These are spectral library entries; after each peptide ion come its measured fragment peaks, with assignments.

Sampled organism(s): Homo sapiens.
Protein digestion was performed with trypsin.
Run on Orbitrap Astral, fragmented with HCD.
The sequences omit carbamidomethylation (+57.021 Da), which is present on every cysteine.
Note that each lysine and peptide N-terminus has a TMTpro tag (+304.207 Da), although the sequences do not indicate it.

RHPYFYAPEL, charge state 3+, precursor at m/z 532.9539
110.071, 25 H immonium
120.080, 53 F immonium
136.076, 141 Y immonium
197.127, 21
199.107, 193 internal PE-CO
227.102, 321 internal PE
235.118, 22 internal HP
243.134, 68 y2-H2O
261.144, 23 y2
277.503, 20
291.177, 24 b2-NH3 2+
315.135, 21
339.705, 23 b3-NH3 2+
340.185, 71 y3-H2O
358.196, 77 y3
380.878, 27
407.238, 69
408.192, 29 internal PYF
415.750, 116
421.234, 60 b4-NH3 2+
429.249, 41
429.748, 225 b4 2+
461.314, 41 b1
480.770, 25
489.285, 280
494.770, 61 b5-NH3 2+
502.782, 32
503.281, 742 b5 2+
562.305, 23
570.313, 35
570.815, 586
576.306, 20 b6-NH3 2+
581.349, 51 b2-NH3
584.320, 77
584.814, 999 b6 2+
597.824, 23
598.372, 27 b2
605.835, 27
606.333, 318
619.829, 27
620.331, 990 b7 2+
646.860, 22
648.876, 22
668.859, 39 b8 2+
683.391, 27
719.379, 69
732.878, 35
733.377, 217 b9 2+
739.930, 21
820.433, 43
842.581, 22
848.429, 31
858.493, 20 b4
977.568, 27 a5
983.496, 52
1005.558, 51 b5
1011.495, 88
1054.540, 85
1082.529, 160
1140.633, 25
1211.665, 54 a7
1239.660, 34 b7
1280.632, 120
1308.630, 121
Match probability: 99%

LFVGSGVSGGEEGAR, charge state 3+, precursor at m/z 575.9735
110.071, 88
120.081, 166 F immonium
139.050, 58
145.062, 47 internal GS
157.098, 146 internal VG
158.092, 57 y1-NH3
169.097, 64
175.119, 198 y1
184.072, 56
185.092, 56
187.071, 47 internal GE
212.102, 56
212.139, 57
216.134, 51
244.130, 92 internal VGS
259.092, 47 internal EE
303.176, 145 y3
305.218, 64
313.113, 69
320.493, 50
332.721, 59
354.178, 73
366.221, 77
390.303, 117 a1
395.742, 105
415.194, 51 y4-NH3
418.297, 391 b1
432.219, 125 y4
473.752, 45
484.894, 46
490.582, 79
537.369, 54 a2
545.812, 45
550.523, 81
560.300, 79
561.271, 104 y5
564.364, 73
565.364, 912 b2
566.377, 54
582.794, 84
588.340, 95
618.282, 176 y6
635.400, 58
664.437, 359 b3
675.304, 706 y7
683.887, 51
696.372, 62
707.399, 58
721.460, 110 b4
723.262, 52
744.325, 57 y8-H2O
762.336, 999 y8
808.484, 150 b5
819.932, 154
829.603, 108
831.138, 75
847.002, 44
847.496, 72 b6-H2O
861.410, 75 y9
865.510, 438 b6
918.423, 55 y10
964.573, 52 b7
988.767, 47
1012.666, 151
Match probability: 99%